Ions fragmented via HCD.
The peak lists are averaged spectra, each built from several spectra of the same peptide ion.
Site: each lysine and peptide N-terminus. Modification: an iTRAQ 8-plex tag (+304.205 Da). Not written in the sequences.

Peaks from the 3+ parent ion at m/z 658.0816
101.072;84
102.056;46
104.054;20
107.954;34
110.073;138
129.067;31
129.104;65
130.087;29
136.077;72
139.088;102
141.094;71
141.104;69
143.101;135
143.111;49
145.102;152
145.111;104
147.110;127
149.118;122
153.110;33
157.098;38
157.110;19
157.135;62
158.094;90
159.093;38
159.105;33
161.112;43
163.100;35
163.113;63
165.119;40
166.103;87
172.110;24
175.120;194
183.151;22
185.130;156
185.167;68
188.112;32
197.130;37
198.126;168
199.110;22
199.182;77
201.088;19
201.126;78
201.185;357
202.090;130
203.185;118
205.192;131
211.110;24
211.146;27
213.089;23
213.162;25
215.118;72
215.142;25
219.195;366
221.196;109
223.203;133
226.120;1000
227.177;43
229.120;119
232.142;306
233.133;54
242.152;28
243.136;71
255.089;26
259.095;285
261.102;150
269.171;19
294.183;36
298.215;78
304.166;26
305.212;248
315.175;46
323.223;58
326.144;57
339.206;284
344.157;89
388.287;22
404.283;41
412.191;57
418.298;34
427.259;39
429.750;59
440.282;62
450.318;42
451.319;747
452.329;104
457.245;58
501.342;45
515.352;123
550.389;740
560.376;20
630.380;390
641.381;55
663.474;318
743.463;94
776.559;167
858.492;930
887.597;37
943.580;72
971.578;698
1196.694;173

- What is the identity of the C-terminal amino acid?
  Residue: lysine (K).

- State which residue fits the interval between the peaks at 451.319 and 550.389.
  Delta = 99.070; match: valine (V) (residue mass 99.068).

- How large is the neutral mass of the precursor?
  1971.223 Da, calculated as (m/z − 1.00728) × 3.

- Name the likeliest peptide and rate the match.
  1. PLDIDLPQLIVK 99%

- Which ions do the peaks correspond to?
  {"451.319": "y1", "550.389": "y2", "663.474": "y3", "776.559": "y4", "501.342": "y6++", "515.352": "b2", "630.380": "b3", "743.463": "b4", "858.492": "b5", "971.578": "b6", "1196.694": "b8", "887.597": "y5-NH3", "943.580": "a6", "339.206": "int. LPQ", "101.072": "imm Q", "305.212": "tag ion", "452.329": "y1 iso1"}

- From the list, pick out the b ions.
  b2, b3, b4, b5, b6 and b8.

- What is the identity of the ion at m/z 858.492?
  m/z 858.492 is labelled b5, which refers to the first 5 residues (PLDID), charge 1+.